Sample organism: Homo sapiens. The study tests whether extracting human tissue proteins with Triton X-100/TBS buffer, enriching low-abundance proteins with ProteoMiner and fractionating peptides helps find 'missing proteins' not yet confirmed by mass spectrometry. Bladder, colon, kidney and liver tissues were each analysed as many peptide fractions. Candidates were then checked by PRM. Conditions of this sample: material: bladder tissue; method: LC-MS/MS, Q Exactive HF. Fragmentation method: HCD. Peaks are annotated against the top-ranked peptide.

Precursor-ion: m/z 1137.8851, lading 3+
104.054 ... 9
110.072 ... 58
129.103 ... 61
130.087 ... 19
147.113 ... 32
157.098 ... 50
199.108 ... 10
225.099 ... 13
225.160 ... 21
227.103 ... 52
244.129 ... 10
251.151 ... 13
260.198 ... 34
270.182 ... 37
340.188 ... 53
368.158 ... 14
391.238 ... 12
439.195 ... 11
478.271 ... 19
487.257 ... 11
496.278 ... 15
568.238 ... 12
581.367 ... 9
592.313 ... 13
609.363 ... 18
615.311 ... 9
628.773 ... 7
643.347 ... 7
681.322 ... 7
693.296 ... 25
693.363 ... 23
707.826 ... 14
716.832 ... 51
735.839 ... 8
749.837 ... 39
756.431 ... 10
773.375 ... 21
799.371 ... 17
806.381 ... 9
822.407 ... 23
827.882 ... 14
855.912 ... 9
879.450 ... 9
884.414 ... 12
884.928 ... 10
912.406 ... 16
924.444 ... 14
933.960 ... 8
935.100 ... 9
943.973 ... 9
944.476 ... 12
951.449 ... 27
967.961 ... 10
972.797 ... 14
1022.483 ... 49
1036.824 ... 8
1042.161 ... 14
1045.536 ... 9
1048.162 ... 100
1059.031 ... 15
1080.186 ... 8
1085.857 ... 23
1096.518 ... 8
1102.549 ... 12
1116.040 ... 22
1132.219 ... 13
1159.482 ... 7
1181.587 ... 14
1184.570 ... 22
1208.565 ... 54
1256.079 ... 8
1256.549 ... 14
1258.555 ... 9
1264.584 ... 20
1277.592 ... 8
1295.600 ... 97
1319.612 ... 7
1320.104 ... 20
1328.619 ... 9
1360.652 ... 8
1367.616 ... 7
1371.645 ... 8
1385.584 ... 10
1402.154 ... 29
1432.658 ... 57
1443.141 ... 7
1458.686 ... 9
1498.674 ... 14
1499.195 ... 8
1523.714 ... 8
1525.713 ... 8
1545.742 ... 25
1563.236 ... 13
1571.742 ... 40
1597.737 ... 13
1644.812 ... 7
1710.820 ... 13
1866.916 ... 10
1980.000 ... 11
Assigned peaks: [(1048.162, "y27^3"), (1295.600, "y11"), (129.103, "a2"), (110.072, "imm(H)"), (1432.658, "y12"), (1208.565, "y10"), (340.188, "int LPE"), (227.103, "int PE"), (716.832, "y12^2"), (157.098, "b2"), (1022.483, "y9"), (1571.742, "y27^2"), (270.182, "b3"), (260.198, "y2"), (147.113, "y1"), (1402.154, "y24^2"), (951.449, "y8"), (1545.742, "y13"), (1085.857, "y28^3"), (693.363, "y6"), (822.407, "y7"), (1184.570, "y21^2"), (1116.040, "y20^2"), (773.375, "y13^2"), (1320.104, "y23-NH3^2"), (1264.584, "y22^2"), (478.271, "y4"), (130.087, "y1-NH3"), (609.363, "b6"), (1059.031, "b19^2"), (496.278, "b5"), (707.826, "y12-H2O^2"), (827.882, "b15^2"), (1181.587, "b10"), (1132.219, "prec-NH3^3"), (1563.236, "y27-NH3^2"), (592.313, "y5"), (251.151, "int LH"), (225.099, "int HS"), (944.476, "y16^2 isotope"), (391.238, "y3"), (1102.549, "b20^2"), (1980.000, "b18"), (487.257, "int PELF"), (756.431, "b7"), (199.108, "int PE-CO"), (1866.916, "b17"), (104.054, "imm(M)"), (581.367, "a6"), (615.311, "int PELFQ"), (1328.619, "y23^2"), (1458.686, "y25^2"), (879.450, "y15^2"), (943.973, "y16^2"), (1525.713, "b14"), (1277.592, "y11-H2O"), (1256.079, "y22-NH3^2"), (933.960, "b17^2"), (1319.612, "y23-H2O^2"), (1644.812, "y14")]
ID: GVLPELFQC(cam)HGTADELVLHSWAEETNSMLK (very strong, 99%)
PTMs: carbamidomethylation on C9
Precursor error: +1.7 ppm
Matched intensity: 76%
Backbone bonds with an ion: 24 of 29
Protein match: Lysophospholipase-like protein 1 (LYPLAL1, Q5VWZ2)
Protein positions: 166-195
Species: Homo sapiens
Order not fixed by the main ion series: G1-V2, P4-E5, G11-D14